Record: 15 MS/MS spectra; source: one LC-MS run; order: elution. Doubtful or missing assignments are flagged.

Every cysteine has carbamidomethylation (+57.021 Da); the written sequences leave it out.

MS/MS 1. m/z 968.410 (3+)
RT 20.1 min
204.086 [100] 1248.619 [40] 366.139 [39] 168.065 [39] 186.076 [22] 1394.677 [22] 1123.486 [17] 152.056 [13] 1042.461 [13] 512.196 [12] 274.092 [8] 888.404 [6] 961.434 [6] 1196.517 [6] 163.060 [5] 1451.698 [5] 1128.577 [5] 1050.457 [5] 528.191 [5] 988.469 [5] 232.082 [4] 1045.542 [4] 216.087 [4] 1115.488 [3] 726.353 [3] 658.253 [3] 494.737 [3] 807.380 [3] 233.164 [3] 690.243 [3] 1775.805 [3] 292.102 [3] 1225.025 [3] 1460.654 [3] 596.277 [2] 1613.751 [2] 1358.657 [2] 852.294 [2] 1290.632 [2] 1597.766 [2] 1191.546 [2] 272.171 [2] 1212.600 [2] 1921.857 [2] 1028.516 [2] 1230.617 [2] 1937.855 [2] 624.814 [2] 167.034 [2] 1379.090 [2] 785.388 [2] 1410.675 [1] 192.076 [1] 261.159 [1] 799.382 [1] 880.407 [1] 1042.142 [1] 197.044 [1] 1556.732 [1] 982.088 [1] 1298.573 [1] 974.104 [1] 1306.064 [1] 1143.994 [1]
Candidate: FLPSN[+1856.6556]GSAPR with an M+1 precursor
Match confidence: 90%
Share of listed intensity explained: 71%
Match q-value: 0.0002
Neutral mass: 2902.208 Da (M+1 peak)
Residues the ladder does not order: F1-L2, P3-A8, P9-R10
Marked peaks: 204.086 (HexNAc oxonium), 1248.619 (Y1), 366.139 (HexHexNAc oxonium), 168.065 (HexNAc-2H2O oxonium), 186.076 (HexNAc-H2O oxonium), 1394.677 (Y1+Fuc), 512.196 (HexHexNAcFuc oxonium), 274.092 (NeuAc-H2O oxonium), 888.404 (Y4++), 1451.698 (Y2), 528.191 (Hex2HexNAc oxonium), 1045.542 (Y0), 726.353 (Y2++), 807.380 (Y3++), 233.164 (a2), 1775.805 (Y4), 292.102 (NeuAc oxonium), 1613.751 (Y3), 1597.766 (Y2+Fuc), 272.171 (y2), 1937.855 (Y5), 624.814 (Y1++), 785.388 (y8), 261.159 (b2), 799.382 (Y2+Fuc++)

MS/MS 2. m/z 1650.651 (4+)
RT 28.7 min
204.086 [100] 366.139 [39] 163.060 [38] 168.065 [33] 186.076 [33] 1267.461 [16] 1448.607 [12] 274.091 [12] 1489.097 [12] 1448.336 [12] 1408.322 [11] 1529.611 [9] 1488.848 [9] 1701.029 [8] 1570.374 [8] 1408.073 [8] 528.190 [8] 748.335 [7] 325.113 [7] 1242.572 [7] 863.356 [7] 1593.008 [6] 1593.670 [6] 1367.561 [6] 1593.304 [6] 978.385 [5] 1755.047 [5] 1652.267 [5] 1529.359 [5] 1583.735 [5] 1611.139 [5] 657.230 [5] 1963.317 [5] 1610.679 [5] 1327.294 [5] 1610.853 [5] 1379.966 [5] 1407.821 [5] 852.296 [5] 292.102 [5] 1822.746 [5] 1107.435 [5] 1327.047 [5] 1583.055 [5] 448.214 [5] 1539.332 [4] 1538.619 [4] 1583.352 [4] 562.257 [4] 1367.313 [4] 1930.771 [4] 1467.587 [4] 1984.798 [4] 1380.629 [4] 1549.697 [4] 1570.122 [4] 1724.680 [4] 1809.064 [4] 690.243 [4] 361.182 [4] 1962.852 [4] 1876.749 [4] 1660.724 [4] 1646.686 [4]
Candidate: unassigned
Neutral mass: 6598.575 Da

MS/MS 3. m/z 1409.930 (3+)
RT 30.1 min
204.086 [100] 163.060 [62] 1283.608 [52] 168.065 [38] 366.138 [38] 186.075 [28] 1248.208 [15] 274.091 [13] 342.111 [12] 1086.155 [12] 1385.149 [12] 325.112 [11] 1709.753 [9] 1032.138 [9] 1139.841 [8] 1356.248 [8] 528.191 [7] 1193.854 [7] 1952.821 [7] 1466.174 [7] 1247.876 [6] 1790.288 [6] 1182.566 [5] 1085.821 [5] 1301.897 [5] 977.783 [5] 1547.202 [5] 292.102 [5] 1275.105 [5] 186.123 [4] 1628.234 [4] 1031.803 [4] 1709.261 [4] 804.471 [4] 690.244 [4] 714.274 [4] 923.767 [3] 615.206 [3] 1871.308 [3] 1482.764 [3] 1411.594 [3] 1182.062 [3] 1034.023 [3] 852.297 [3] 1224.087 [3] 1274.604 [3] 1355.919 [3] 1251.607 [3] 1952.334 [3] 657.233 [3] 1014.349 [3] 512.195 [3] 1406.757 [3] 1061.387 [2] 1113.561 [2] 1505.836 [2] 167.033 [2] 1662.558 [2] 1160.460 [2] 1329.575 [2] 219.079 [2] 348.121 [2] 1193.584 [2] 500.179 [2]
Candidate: LAGKPTHVNVSVVM[+15.9949]AEVDGTCY with an N-glycan of about 1865 Da, composition not settled
Match confidence: 90%
Neutral mass: 4226.768 Da
Marked peaks: 204.086 (HexNAc oxonium), 1283.608 (Y1++), 168.065 (HexNAc-2H2O oxonium), 366.138 (HexHexNAc oxonium), 186.075 (HexNAc-H2O oxonium), 342.111 (y2), 1086.155 (Y5+++ M+1), 1385.149 (Y2++), 1032.138 (Y4+++ M+1), 528.191 (Hex2HexNAc oxonium), 1466.174 (Y3++), 1182.566 (Y0++ M+1), 1085.821 (Y5+++), 977.783 (Y3+++), 1547.202 (Y4++), 186.123 (internal GK), 1628.234 (Y5++), 1031.803 (Y4+++), 804.471 (b8), 714.274 (y6), 923.767 (Y2+++), 615.206 (y5), 1182.062 (Y0++), 1061.387 (y9), 1160.460 (y10), 219.079 (internal M[+15.9949]A), 348.121 (internal M[+15.9949]AE), 500.179 (y4)

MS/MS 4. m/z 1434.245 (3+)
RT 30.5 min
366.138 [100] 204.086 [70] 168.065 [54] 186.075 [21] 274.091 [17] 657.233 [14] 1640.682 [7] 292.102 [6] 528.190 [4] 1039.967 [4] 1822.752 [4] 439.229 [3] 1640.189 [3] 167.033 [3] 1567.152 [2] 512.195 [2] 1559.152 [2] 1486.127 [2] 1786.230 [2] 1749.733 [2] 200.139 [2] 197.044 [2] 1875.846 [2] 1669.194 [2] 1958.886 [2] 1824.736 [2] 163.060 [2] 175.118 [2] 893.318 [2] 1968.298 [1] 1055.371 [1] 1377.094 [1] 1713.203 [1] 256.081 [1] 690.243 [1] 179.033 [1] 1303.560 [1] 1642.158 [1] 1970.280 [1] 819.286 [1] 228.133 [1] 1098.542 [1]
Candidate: NIETFTCDTQN[+2424.8671]ITYR
Match confidence: 90%
Share of listed intensity explained: 86%
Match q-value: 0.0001
Neutral mass: 4299.713 Da
Residues the ladder does not order: N1-I2, E3-I12, T13-Y14
Marked peaks: 366.138 (HexHexNAc oxonium), 204.086 (HexNAc oxonium), 168.065 (HexNAc-2H2O oxonium), 186.075 (HexNAc-H2O oxonium), 274.091 (NeuAc-H2O oxonium), 657.233 (HexHexNAcNeuAc oxonium), 292.102 (NeuAc oxonium), 528.190 (Hex2HexNAc oxonium), 1039.967 (Y1++), 439.229 (y3), 512.195 (HexHexNAcFuc oxonium), 200.139 (a2), 1875.846 (Y0), 175.118 (y1), 1303.560 (Y4++), 228.133 (b2)

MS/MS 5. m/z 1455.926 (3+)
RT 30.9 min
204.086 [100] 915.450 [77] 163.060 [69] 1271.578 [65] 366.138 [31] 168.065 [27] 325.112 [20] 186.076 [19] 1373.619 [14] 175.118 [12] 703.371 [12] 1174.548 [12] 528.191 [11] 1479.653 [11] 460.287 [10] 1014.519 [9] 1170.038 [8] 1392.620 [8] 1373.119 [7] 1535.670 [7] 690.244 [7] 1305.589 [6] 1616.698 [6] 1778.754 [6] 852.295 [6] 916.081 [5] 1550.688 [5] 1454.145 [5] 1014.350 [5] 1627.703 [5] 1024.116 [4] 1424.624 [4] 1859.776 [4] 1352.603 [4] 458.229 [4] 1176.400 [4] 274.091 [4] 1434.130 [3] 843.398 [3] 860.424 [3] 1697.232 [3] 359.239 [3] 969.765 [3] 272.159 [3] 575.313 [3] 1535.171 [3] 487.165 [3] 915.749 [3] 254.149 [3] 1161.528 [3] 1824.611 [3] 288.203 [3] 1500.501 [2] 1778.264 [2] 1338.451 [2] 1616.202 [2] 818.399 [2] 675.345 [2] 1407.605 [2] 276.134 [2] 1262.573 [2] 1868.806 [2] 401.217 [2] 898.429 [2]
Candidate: GLTFQQNASSMCVPDQDTAIR with an N-glycan of about 2027 Da, composition not settled
Match confidence: 90%
Neutral mass: 4364.756 Da
Marked peaks: 204.086 (HexNAc oxonium), 915.450 (y8), 1271.578 (Y1++), 366.138 (HexHexNAc oxonium), 168.065 (HexNAc-2H2O oxonium), 186.076 (HexNAc-H2O oxonium), 1373.619 (Y2++ M+1), 175.118 (y1), 703.371 (y6), 1174.548 (y10), 528.191 (Hex2HexNAc oxonium), 1479.653 (y13), 460.287 (y4), 1014.519 (y9), 1170.038 (Y0++), 1392.620 (y12), 1373.119 (Y2++), 1535.670 (Y4++ M+1), 1305.589 (y11), 1616.698 (Y5++ M+1), 916.081 (Y2+++ M+1), 1550.688 (y14), 1454.145 (Y3++), 1424.624 (b13), 458.229 (y8++), 843.398 (b8-NH3), 860.424 (b8), 359.239 (y3), 969.765 (Y3+++), 272.159 (b3), 575.313 (y5), 1535.171 (Y4++), 915.749 (Y2+++), 254.149 (b3-H2O), 288.203 (y2), 1616.202 (Y5++), 818.399 (y7), 675.345 (b6), 1407.605 (b13-NH3), 276.134 (internal FQ), 401.217 (b4-H2O), 898.429 (y8-NH3)

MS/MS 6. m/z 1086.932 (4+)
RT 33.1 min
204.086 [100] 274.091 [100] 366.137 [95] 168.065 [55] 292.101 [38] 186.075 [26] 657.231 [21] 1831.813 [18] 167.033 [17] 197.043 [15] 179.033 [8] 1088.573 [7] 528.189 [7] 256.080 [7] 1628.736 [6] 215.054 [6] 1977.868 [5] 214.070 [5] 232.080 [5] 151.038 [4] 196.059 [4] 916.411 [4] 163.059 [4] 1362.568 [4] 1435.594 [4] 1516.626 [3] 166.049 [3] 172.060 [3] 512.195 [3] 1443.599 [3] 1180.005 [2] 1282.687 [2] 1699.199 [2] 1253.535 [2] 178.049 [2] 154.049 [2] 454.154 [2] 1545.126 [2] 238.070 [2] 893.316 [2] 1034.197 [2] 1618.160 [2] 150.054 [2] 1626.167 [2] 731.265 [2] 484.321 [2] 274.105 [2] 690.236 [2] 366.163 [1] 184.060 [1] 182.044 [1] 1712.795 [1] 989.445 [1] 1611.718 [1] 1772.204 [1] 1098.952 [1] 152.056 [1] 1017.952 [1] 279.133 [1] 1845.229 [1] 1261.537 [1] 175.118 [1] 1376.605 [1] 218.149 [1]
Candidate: unassigned
Neutral mass: 4343.699 Da

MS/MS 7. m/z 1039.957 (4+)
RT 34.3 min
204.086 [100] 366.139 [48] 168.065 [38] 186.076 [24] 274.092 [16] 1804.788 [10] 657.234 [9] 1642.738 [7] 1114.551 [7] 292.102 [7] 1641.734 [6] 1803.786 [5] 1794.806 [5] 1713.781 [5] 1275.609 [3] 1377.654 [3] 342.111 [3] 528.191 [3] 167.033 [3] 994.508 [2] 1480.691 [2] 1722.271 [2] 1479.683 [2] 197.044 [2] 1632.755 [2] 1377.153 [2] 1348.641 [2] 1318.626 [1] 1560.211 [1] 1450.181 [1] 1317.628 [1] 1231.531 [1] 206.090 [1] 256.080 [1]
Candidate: unknown
Neutral mass: 4155.799 Da

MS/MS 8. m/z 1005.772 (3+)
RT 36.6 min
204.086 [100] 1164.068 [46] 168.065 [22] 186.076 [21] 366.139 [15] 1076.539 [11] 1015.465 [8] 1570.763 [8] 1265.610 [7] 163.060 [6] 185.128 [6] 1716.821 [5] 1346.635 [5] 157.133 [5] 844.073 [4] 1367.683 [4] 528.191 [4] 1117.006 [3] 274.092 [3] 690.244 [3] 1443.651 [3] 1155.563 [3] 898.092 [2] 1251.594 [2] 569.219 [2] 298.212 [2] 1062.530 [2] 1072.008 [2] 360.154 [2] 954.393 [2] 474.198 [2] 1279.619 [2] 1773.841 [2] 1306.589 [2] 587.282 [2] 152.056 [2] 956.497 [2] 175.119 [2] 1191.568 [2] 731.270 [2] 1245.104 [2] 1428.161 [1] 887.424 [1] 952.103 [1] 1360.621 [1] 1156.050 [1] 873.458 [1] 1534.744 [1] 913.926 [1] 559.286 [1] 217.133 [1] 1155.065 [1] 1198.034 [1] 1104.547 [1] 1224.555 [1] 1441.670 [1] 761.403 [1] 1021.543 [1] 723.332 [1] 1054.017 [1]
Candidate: not identified
Neutral mass: 3014.294 Da

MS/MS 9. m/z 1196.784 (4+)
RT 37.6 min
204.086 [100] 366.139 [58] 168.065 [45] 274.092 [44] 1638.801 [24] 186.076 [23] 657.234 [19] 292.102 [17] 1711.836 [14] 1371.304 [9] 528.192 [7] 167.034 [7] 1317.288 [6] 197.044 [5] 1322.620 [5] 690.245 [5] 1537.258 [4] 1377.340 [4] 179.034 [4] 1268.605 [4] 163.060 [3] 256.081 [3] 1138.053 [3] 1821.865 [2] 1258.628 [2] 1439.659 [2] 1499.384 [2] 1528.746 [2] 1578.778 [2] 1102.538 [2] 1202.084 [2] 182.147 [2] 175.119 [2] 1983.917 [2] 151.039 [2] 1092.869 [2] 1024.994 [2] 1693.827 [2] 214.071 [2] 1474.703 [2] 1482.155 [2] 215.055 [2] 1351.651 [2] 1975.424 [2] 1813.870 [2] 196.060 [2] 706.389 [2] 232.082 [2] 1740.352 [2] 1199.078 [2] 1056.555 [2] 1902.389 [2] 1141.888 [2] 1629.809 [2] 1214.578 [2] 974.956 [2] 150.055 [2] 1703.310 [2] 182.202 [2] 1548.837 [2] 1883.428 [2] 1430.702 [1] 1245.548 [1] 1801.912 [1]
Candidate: VNGTWLQAGVVSWGEGCAQPNRPGIYTR carrying about 1711 Da of N-glycan of unsettled composition
Match confidence: 90%
Neutral mass: 4783.107 Da
Marked peaks: 204.086 (HexNAc oxonium), 366.139 (HexHexNAc oxonium), 168.065 (HexNAc-2H2O oxonium), 274.092 (NeuAc-H2O oxonium), 1638.801 (Y1++), 186.076 (HexNAc-H2O oxonium), 657.234 (HexHexNAcNeuAc oxonium), 292.102 (NeuAc oxonium), 528.192 (Hex2HexNAc oxonium), 1322.620 (Y5+++), 1537.258 (Y0++), 1268.605 (Y4+++), 1138.053 (y21++), 1258.628 (y23++), 1102.538 (y20++), 1202.084 (y22++), 175.119 (y1), 1983.917 (b19-NH3), 1092.869 (Y1+++), 706.389 (y6), 1056.555 (y9-NH3), 1902.389 (Y4++), 1214.578 (Y3+++), 974.956 (y17++), 1430.702 (y26++)

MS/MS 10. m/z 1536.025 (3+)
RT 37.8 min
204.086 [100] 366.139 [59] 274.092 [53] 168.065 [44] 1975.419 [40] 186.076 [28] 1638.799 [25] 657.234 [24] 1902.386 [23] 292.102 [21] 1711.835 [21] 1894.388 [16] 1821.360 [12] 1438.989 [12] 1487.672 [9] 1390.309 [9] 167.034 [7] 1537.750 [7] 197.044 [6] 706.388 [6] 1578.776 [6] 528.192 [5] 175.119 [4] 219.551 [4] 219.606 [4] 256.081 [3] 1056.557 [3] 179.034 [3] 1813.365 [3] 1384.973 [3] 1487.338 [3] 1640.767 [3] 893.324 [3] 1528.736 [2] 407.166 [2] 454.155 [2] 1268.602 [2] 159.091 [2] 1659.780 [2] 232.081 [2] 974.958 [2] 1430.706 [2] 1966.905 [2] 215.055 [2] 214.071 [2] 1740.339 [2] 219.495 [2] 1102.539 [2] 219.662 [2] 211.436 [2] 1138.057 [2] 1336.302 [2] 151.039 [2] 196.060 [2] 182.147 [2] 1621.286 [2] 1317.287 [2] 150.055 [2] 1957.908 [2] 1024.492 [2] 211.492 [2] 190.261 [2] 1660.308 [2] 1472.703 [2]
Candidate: VN[+1532.5499]GTWLQAGVVSWGEGCAQPNRPGIYTR
Match confidence: 90%
Share of listed intensity explained: 71%
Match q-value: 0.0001
Neutral mass: 4605.053 Da
Residues the ladder does not order: V1-N2, G3-Q7, G9-V10, S12-R22, P23-T27
Marked peaks: 204.086 (HexNAc oxonium), 366.139 (HexHexNAc oxonium), 274.092 (NeuAc-H2O oxonium), 168.065 (HexNAc-2H2O oxonium), 186.076 (HexNAc-H2O oxonium), 1638.799 (Y1++), 657.234 (HexHexNAcNeuAc oxonium), 1902.386 (Y4++), 292.102 (NeuAc oxonium), 1711.835 (Y1+Fuc++), 1821.360 (Y3++), 706.388 (y6), 528.192 (Hex2HexNAc oxonium), 175.119 (y1), 1056.557 (y9-NH3), 1813.365 (Y2+Fuc++), 1268.602 (Y4+++), 159.091 (imm. W), 974.958 (y17++), 1430.706 (y26++), 1740.339 (Y2++), 1102.539 (y20++), 1138.057 (y21++), 1024.492 (y18++), 1472.703 (y13-NH3)

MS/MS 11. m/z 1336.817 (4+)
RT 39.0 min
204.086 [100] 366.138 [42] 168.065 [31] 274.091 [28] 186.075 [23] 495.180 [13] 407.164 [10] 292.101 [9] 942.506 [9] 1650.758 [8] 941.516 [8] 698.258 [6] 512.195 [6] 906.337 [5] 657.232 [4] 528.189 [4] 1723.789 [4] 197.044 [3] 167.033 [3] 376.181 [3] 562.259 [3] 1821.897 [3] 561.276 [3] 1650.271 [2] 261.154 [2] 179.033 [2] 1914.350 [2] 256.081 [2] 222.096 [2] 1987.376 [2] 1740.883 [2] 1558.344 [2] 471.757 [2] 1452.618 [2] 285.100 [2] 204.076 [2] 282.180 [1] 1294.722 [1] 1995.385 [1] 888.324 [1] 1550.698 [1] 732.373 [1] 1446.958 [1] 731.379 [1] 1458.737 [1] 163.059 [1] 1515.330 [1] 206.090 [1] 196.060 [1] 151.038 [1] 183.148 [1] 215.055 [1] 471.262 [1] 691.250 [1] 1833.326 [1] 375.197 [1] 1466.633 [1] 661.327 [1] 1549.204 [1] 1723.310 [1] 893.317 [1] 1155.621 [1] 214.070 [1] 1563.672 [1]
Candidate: unassigned
Neutral mass: 5343.239 Da

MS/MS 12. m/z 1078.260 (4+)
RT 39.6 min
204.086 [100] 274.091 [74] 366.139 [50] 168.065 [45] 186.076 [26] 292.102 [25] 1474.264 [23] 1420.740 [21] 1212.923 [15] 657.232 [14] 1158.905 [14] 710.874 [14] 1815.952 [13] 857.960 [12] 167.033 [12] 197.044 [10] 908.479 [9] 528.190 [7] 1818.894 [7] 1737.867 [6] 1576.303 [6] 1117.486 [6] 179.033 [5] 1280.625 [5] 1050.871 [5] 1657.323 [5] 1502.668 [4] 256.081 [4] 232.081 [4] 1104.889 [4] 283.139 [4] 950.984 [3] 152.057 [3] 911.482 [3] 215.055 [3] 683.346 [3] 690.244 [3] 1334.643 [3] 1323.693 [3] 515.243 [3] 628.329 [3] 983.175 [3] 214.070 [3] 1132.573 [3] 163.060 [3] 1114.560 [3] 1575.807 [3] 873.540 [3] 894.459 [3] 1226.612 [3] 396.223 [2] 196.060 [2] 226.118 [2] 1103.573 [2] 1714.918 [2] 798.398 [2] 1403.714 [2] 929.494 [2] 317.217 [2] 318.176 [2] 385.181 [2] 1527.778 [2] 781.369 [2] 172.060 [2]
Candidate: IADTNITSIPQGLPPSLTELHLDGNK with an N-glycan of about 1566 Da, composition not settled
Match confidence: 90%
Neutral mass: 4309.011 Da
Marked peaks: 204.086 (HexNAc oxonium), 366.139 (HexHexNAc oxonium), 168.065 (HexNAc-2H2O oxonium), 186.076 (HexNAc-H2O oxonium), 1474.264 (Y1++), 1420.740 (y13), 1212.923 (Y5+++), 1158.905 (Y4+++), 710.874 (y13++), 1815.952 (y17), 908.479 (y17++), 528.190 (Hex2HexNAc oxonium), 1818.894 (Y5++), 1737.867 (Y4++), 1576.303 (Y2++ M+1), 1050.871 (Y2+++), 1104.889 (Y3+++), 283.139 (internal PQG), 911.482 (b9-H2O), 683.346 (y6), 1323.693 (y12), 515.243 (b5), 628.329 (b6), 983.175 (Y1+++), 1575.807 (Y2++), 396.223 (internal IPQG), 226.118 (internal PQ), 798.398 (b8-H2O), 1403.714 (y13-NH3), 929.494 (b9), 318.176 (y3)

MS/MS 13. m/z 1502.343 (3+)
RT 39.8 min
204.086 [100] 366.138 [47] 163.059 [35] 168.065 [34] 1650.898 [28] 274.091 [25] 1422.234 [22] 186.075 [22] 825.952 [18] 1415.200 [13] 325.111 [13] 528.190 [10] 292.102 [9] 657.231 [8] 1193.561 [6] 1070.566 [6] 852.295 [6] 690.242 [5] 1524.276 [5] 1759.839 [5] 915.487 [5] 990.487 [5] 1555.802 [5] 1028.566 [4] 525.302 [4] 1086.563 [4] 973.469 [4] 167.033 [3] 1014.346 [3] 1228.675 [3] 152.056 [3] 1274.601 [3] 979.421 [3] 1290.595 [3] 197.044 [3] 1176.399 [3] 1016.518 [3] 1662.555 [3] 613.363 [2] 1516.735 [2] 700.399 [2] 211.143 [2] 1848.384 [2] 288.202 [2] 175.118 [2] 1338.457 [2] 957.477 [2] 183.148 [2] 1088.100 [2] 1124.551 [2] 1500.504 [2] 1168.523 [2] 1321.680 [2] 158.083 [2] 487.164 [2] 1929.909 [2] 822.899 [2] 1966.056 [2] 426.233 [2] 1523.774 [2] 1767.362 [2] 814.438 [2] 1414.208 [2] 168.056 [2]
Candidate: SNYTPITNVPPEVTVLTNSPVELR with an N-glycan of about 1865 Da, composition not settled
Match confidence: 90%
Neutral mass: 4504.007 Da
Marked peaks: 204.086 (HexNAc oxonium), 366.138 (HexHexNAc oxonium), 168.065 (HexNAc-2H2O oxonium), 1650.898 (y15), 1422.234 (Y1++), 186.075 (HexNAc-H2O oxonium), 825.952 (y15++), 528.190 (Hex2HexNAc oxonium), 1524.276 (Y2++ M+1), 915.487 (y8), 990.487 (b9), 1028.566 (y9), 525.302 (internal PITNV), 1228.675 (y11), 613.363 (y5), 700.399 (y6), 211.143 (internal PI), 288.202 (y2), 175.118 (y1), 183.148 (internal PI-CO), 1088.100 (y20++), 426.233 (internal PITN), 1523.774 (Y2++), 814.438 (y7)

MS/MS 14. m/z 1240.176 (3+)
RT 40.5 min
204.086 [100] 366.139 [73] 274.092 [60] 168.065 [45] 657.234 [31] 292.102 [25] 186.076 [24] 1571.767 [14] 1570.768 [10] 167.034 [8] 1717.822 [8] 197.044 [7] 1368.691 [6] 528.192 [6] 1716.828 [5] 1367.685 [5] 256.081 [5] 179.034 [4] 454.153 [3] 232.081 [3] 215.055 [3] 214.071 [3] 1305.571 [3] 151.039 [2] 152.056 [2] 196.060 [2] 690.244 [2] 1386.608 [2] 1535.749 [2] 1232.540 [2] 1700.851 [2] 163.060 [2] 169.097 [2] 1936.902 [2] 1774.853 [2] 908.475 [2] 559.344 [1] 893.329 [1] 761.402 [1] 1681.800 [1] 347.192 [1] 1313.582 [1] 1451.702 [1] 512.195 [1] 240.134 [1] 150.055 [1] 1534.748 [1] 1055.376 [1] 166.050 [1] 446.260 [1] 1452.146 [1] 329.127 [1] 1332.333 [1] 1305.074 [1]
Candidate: N[+2350.8304]MTLFSDLVAEK
Match confidence: 90%
Share of listed intensity explained: 84%
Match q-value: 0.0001
Neutral mass: 3717.506 Da
Residues the ladder does not order: N1-L4, S6-D7, A10-K12
Marked peaks: 204.086 (HexNAc oxonium), 366.139 (HexHexNAc oxonium), 274.092 (NeuAc-H2O oxonium), 168.065 (HexNAc-2H2O oxonium), 657.234 (HexHexNAcNeuAc oxonium), 292.102 (NeuAc oxonium), 186.076 (HexNAc-H2O oxonium), 1571.767 (Y1 M+1), 1570.768 (Y1), 1717.822 (Y1+Fuc M+1), 1368.691 (Y0 M+1), 528.192 (Hex2HexNAc oxonium), 1716.828 (Y1+Fuc), 1367.685 (Y0), 908.475 (y8), 559.344 (y5), 761.402 (y7), 347.192 (y3), 512.195 (HexHexNAcFuc oxonium), 446.260 (y4), 329.127 (b3-H2O)

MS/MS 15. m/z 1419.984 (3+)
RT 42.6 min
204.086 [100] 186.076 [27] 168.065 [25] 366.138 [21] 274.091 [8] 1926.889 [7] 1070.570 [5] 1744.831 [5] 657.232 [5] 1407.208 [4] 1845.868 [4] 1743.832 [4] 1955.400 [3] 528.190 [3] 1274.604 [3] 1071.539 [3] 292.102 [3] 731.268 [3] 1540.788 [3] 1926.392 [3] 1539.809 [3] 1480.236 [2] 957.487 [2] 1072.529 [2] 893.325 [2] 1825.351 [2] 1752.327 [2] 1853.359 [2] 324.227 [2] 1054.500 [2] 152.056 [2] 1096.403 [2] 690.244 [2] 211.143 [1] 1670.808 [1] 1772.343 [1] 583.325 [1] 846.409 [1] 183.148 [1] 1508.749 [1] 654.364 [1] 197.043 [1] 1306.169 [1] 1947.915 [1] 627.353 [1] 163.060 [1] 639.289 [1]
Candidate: MATPLLMQALPMGALPQGPMQNATK plus an N-glycan near 1648 Da; its composition is open
Match confidence: 90%
Neutral mass: 4256.930 Da
Marked peaks: 204.086 (HexNAc oxonium), 186.076 (HexNAc-H2O oxonium), 168.065 (HexNAc-2H2O oxonium), 366.138 (HexHexNAc oxonium), 1070.570 (b10), 1407.208 (Y1++), 528.190 (Hex2HexNAc oxonium), 1071.539 (y10), 1540.788 (y15), 1539.809 (b15), 1480.236 (Y1+Fuc++), 957.487 (b9), 324.227 (internal PLL), 1054.500 (y10-NH3), 211.143 (internal PL), 1670.808 (Y4++), 583.325 (internal PLLMQ), 846.409 (y8), 183.148 (internal PL-CO), 1508.749 (Y2++), 654.364 (internal PLLMQA), 627.353 (b6), 639.289 (internal PQGPMQ)

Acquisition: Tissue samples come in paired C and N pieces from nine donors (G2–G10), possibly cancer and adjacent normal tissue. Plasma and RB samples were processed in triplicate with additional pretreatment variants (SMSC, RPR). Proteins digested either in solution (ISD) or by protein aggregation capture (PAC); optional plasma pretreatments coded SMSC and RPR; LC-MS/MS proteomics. Digestion protease: trypsin. Method used for fragmentation: HCD.